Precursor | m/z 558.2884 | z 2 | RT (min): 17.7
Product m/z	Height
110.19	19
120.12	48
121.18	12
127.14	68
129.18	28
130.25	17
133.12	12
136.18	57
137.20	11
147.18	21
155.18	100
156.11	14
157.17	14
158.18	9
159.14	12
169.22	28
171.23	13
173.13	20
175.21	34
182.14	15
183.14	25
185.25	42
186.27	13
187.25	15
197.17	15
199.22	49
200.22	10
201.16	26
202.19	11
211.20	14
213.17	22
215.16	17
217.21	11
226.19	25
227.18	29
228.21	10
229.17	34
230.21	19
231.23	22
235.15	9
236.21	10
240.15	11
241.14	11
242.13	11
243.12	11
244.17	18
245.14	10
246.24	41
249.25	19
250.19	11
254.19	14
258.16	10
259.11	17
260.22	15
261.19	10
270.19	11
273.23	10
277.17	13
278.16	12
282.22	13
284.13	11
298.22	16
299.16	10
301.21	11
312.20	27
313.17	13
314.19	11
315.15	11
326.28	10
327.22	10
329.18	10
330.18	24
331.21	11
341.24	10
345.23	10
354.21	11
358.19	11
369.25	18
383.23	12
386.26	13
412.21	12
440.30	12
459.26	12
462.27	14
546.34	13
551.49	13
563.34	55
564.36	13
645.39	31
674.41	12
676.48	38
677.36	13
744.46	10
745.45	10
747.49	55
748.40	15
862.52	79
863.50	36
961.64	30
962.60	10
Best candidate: GPVDAITSEAR (confidence 0.99)
Modified residues: none
Calculated mass: 1114.5619 Da
Bond coverage: 8 of 10
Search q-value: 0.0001
Taxon: Apis mellifera
Precursor neutral mass: 1114.562 Da
Peak identities:
  175.21 y1+ +R
  246.24 y2+ +A
  462.27 y4+ +SE
  563.34 y5+ +T
  676.48 y6+ +I
  747.49 y7+ +A
  862.52 y8+ +D
  961.64 y9+ +V
  155.18 b2+ +GP
  254.19 b3+ +V
  369.25 b4+ +D
  440.30 b5+ +A
  229.17 y2-NH3+
  546.34 y5-NH3+
  236.21 b3-H2O+
  127.14 a2+
  226.19 a3+
  341.24 a4+
  564.36 y5+ 13C
  677.36 y6+ 13C
  748.40 y7+ 13C
  863.50 y8+ 13C
  962.60 y9+ 13C

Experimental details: The origin of the sample is Apis mellifera. Digestion enzyme: trypsin. Precursors were fragmented using HCD; instrument: Orbitrap Exploris 240. Fragment masses are of low resolution, good to about 0.5 m/z.